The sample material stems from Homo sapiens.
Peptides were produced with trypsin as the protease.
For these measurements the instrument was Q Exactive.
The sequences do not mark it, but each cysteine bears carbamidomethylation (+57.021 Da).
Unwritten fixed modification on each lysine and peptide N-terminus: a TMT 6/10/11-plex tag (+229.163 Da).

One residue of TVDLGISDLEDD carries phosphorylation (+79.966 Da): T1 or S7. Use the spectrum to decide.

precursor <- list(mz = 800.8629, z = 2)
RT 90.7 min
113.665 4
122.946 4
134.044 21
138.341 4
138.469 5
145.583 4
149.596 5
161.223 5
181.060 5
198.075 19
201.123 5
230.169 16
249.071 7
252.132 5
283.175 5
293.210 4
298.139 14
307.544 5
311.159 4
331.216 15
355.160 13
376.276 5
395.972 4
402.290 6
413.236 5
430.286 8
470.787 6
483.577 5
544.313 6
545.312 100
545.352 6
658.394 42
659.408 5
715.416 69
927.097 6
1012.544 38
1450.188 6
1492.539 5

The residue carrying it is S7: TVDLGIS[+79.9663]DLEDD. The fragment evidence, b3 at 545.312, b4 at 658.394 and b5 at 715.416, agrees with S7 but not with T1.

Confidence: firm, 99%
Annotation:
- y1, 134.044
- tag ion, 230.169
- y2, 249.071
- b1, 331.216
- a2, 402.290
- b2, 430.286
- b3, 545.312
- b4, 658.394
- b5, 715.416
- b8-H3PO4, 1012.544